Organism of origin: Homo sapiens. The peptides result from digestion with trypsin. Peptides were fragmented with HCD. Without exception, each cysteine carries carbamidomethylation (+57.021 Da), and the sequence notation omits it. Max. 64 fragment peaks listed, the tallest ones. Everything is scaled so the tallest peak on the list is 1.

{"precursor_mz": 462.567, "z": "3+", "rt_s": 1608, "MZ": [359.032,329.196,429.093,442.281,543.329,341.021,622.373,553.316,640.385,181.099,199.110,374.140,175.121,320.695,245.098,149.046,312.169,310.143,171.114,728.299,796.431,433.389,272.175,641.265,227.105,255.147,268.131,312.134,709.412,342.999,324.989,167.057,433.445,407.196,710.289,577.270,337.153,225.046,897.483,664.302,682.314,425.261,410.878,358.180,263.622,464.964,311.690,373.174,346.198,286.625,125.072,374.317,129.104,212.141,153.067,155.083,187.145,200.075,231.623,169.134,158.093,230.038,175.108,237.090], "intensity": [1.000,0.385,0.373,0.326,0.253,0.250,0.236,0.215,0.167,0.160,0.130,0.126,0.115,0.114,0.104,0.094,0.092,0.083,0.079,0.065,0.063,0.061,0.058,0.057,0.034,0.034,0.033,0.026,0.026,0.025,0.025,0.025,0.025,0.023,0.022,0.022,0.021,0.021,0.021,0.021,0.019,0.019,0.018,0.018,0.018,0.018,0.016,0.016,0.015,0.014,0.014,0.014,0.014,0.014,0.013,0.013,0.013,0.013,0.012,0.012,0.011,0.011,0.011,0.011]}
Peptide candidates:
1. M[Oxidation]PEPTSSPTIGPR - secure, 99%
Chemical formula: C58H96N16O21S
Calculated mass: 1384.6657 Da
Intensity explained: 53%
From protein: t-SNARE domain-containing protein 1 (TSNARE1, Q96NA8)
Position in protein: 90-102
Organism: Homo sapiens
Assignments:
329.196  y3
442.281  y4
543.329  y5
622.373  y6-18
640.385  y6
181.099  b2-64
199.110  int PT
374.140  b3
175.121  y1
320.695  y6(2+)
245.098  b2
312.169  y3-17
310.143  b3-64
171.114  int IG
728.299  b7-18
796.431  y8-18
272.175  y2
641.265  b6-18
227.105  int PE
255.147  y2-17
709.412  y7-18
407.196  b4-64
897.483  y9-18
682.314  b7-64
311.690  y6-18(2+)
373.174  int PTSS
155.083  int GP
158.093  y1-17